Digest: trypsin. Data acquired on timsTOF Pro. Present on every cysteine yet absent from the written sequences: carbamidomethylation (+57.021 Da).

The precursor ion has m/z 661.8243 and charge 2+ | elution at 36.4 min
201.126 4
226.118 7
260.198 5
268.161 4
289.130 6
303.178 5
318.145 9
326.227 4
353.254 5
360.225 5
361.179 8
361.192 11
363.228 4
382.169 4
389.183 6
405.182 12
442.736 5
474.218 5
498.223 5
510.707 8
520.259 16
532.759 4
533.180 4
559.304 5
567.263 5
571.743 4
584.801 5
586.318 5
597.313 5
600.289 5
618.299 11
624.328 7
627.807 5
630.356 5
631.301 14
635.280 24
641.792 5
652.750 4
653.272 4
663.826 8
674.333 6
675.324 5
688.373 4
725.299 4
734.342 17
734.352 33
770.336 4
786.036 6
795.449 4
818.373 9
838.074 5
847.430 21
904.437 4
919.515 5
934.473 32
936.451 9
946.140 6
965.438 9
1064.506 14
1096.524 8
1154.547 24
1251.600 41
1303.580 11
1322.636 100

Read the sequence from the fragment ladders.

At charge 2+, a precursor m/z of 661.8243 gives a neutral mass of 1321.634 Da.

Beginning at water plus a proton (19.018), read the y ions from the C-terminus:
y 520.259: +501.241 = a stretch of undetermined residues
y 635.280: +115.021 = a gap consistent with D
y 734.352: +99.072 = V
y 847.430: +113.078 = L/I
y 934.473: +87.043 = S
y 1154.547: +220.074 = tentatively G + Y, order unknown
y 1251.600: +97.053 = P
Gap from the last y ion to MH+: 71.04 = A

b-ion series, N-terminus onward, starting at 1.007 (a proton):
b 226.118: +225.111 = tentatively P + Q, order unknown
b 389.183: +163.065 = Y
b 688.373: +299.190 = a stretch of undetermined residues

Between the cleavages of b 226.118 and y 1154.547, by the precursor mass: 57.02 = G

Combined: APGYSLV(115.021 Da)(501.241 Da). These steps give only the mass of each gap. Read L as L or I.

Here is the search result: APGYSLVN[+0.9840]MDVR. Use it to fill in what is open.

- N[+0.9840]: calculated 115.027, observed 115.021
- MDVR: calculated 501.237, observed 501.241
The peptide's calculated mass is 1321.634 Da.

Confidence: 0.99
What each peak is:
  520.26 y4
  635.28 y5
  734.35 y6
  847.43 y7
  934.47 y8
  1154.55 y10
  1251.60 y11
  226.12 b3
  389.18 b4
  688.37 b7
  1322.64 p
  318.15 internal PGY